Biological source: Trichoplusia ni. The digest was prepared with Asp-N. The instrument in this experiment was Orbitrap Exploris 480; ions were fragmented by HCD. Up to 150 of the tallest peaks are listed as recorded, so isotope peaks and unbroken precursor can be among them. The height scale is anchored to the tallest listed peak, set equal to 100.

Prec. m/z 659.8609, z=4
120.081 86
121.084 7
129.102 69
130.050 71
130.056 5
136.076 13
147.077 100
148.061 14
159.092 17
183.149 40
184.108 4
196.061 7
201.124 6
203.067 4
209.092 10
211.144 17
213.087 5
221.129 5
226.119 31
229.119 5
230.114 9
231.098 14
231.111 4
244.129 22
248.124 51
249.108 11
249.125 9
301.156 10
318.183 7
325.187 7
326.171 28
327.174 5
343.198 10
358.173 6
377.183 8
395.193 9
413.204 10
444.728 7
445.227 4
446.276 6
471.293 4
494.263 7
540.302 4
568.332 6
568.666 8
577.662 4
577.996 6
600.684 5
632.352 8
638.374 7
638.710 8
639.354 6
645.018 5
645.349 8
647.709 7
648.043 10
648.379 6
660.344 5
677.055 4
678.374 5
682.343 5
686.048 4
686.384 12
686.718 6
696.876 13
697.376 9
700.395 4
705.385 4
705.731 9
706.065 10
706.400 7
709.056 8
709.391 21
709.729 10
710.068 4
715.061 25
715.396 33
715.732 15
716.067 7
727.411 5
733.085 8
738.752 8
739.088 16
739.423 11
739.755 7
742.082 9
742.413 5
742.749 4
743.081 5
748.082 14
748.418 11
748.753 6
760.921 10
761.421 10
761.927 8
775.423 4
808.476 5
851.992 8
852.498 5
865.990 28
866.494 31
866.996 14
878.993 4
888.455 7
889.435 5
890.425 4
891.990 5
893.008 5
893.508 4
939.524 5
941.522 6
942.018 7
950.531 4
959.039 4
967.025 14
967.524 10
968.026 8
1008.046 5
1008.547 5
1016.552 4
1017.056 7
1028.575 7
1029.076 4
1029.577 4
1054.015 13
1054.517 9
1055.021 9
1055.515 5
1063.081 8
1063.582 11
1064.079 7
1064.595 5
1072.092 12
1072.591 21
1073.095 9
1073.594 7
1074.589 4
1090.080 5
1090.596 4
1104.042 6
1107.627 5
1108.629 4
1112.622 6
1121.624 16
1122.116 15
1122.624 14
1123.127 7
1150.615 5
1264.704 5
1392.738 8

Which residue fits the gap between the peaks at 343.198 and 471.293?
For a gap of 128.095, the match is lysine (K), with residue mass 128.095.

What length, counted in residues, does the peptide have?
22 amino acid residues.

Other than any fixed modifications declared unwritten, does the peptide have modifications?
No, none to report.

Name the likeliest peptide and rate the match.
  DKVKWAREHLEKPIPIDSVFTQ | 99%

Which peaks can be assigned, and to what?
imm. F = 120.081 | imm. F 13C = 121.084 | y1-NH3 = 130.050 | y1 = 147.077 | imm. W = 159.092 | int PI-CO = 183.149 | int ID-CO = 201.124 | int DS = 203.067 | int PI = 211.144 | int FT-CO = 221.129 | b2-H2O = 226.119 | int ID = 229.119 | y2-H2O = 230.114 | y2-NH3 = 231.098 | int FT-H2O = 231.111 | b2 = 244.129 | y2 = 248.124 | int FT = 249.125 | b3-H2O = 325.187 | b3-NH3 = 326.171 | b3-NH3 13C = 327.174 | b3 = 343.198 | y3-H2O = 377.183 | y3 = 395.193 | int PIDS = 413.204 | b4 = 471.293 | y4 = 494.263 | b14^3 = 577.662 | b14^3 13C = 577.996 | b10^2 = 632.352 | b16^3 = 647.709 | b16^3 13C = 648.043 | b16^3 13C2 = 648.379 | b17^3 = 686.048 | b11^2 = 696.876 | b11^2 13C = 697.376 | b18^3 = 715.061 | b18^3 13C = 715.396 | b18^3 13C2 = 715.732 | b18^3 13C3 = 716.067 | b19^3 = 748.082 | b19^3 13C = 748.418 | b19^3 13C2 = 748.753 | b12^2 = 760.921 | b12^2 13C = 761.421 | b12^2 13C2 = 761.927 | b14^2 = 865.990 | b14^2 13C = 866.494 | b14^2 13C2 = 866.996 | y8-H2O = 888.455 | y8-NH3 = 889.435 | b17^2 = 1028.575 | b17^2 13C = 1029.076 | b17^2 13C2 = 1029.577 | b18-H2O^2 = 1063.081 | b18-H2O^2 13C = 1063.582 | b18-H2O^2 13C2 = 1064.079 | b18^2 = 1072.092 | b18^2 13C = 1072.591 | b18^2 13C2 = 1073.095 | b18^2 13C3 = 1073.594 | b19-H2O^2 = 1112.622 | b19^2 = 1121.624 | a9 = 1122.624 | b9 = 1150.615 | b11 = 1392.738